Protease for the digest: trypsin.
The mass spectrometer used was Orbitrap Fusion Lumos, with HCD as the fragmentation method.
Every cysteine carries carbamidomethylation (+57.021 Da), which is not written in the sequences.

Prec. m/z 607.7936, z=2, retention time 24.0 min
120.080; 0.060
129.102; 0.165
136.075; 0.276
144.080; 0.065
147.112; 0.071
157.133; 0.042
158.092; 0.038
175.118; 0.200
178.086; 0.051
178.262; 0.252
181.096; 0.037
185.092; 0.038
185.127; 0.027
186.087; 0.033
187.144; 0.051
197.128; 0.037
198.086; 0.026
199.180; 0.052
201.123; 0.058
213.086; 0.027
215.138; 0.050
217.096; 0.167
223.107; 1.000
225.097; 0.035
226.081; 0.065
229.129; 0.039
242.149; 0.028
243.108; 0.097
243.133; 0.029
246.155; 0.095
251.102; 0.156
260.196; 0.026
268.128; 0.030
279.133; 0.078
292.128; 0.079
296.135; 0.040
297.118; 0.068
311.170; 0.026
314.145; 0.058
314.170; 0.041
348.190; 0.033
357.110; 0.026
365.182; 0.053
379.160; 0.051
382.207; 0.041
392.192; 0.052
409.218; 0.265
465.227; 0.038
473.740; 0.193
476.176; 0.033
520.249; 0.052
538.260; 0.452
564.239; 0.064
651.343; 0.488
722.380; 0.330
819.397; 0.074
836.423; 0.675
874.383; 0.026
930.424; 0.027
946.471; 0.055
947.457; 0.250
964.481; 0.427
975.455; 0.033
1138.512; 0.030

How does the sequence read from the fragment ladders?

Neutral mass 1213.573 Da (precursor m/z 607.7936, 2+).

Start at 19.018 (water plus a proton) and follow the y series from the C-terminus:
y1 175.118: +156.100 = R
y2 246.155: +71.037 = A
y3 409.218: +163.063 = Y
y4 538.260: +129.042 = E
y5 651.343: +113.083 = L/I
y6 722.380: +71.037 = A
y7 836.423: +114.043 = N
y8 964.481: +128.058 = Q
Step from the last y ion to MH+: 250.10 = a mass that would fit S + Y

b ladder (N-terminus first), start = proton (1.007):
b2 251.102: +250.095 = a mass that would fit S + Y
b3 379.160: +128.058 = Q
b5 564.239: +185.079 = a mass that would fit A + N, or G + Q

So far the sequence reads [250.095]QNALEYAR, with masses in place of the unread parts. Mass does not tell L from I, so L stands for either.

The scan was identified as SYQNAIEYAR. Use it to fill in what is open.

SY accounts for the 250.095 gap (calc. 250.095).
The peptide's calculated mass is 1213.573 Da.

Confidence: very high
Peaks accounted for: {"223.107": "a2", "836.423": "y7", "651.343": "y5", "538.260": "y4", "964.481": "y8", "722.380": "y6", "136.075": "Imm-Y", "409.218": "y3", "947.457": "y8-NH3", "175.118": "y1", "473.740": "y8-H2O^2", "251.102": "b2", "243.108": "int QN", "246.155": "y2", "292.128": "int YQ", "819.397": "y7-NH3", "564.239": "b5", "314.145": "int QNA", "946.471": "y8-H2O", "392.192": "y3-NH3", "520.249": "y4-H2O", "379.160": "b3", "215.138": "int IE-CO", "157.133": "int AI-CO", "314.170": "int AIE", "229.129": "y2-NH3", "158.092": "y1-NH3", "186.087": "int NA", "476.176": "b4-NH3", "243.133": "int IE", "185.127": "int AI"}